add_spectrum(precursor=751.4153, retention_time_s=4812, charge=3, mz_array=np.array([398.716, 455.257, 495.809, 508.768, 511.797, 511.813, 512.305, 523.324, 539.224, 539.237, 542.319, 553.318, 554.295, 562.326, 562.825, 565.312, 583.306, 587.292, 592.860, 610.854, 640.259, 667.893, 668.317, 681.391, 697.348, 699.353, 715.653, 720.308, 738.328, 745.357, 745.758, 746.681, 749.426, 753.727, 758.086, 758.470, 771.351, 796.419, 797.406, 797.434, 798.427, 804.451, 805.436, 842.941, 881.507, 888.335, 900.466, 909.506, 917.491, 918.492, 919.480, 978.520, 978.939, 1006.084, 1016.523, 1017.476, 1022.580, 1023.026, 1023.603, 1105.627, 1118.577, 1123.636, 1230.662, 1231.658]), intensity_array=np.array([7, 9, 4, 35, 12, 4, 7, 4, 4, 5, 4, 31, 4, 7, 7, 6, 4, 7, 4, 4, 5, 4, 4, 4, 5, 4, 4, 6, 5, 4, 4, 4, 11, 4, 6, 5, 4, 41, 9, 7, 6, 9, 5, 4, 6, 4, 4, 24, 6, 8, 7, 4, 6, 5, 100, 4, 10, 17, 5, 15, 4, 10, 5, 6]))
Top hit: DLKPENVLLTLPDTNETLVK
Conf.: high
Molecular formula: C100H170N24O34
Monoisotopic mass: 2251.2311 Da
Error: -3.1 ppm
Matched intensity: 61%
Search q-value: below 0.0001
Order not shown by the fragments: D1-E5, T14-K20
Matched peaks:
804.45	y7
919.48	y8
1016.52	y9
508.77	y9²⁺
565.31	y10²⁺
1230.66	y11
583.31	b5
697.35	b6
796.42	b7
398.72	b7²⁺
909.51	b8
455.26	b8²⁺
1022.58	b9
511.80	b9²⁺
1123.64	b10
562.33	b10²⁺
1105.63	b10-H2O
553.32	b10-H2O²⁺
881.51	a8
562.83	b10²⁺+i
1231.66	y11+i

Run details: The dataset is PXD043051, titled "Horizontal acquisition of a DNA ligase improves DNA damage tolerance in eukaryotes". The sample was taken from Adineta vaga. Recorded for this sample: material: whole animal soluble protein extract. The peptides come from proteins digested with trypsin. The measurements were made on timsTOF Pro.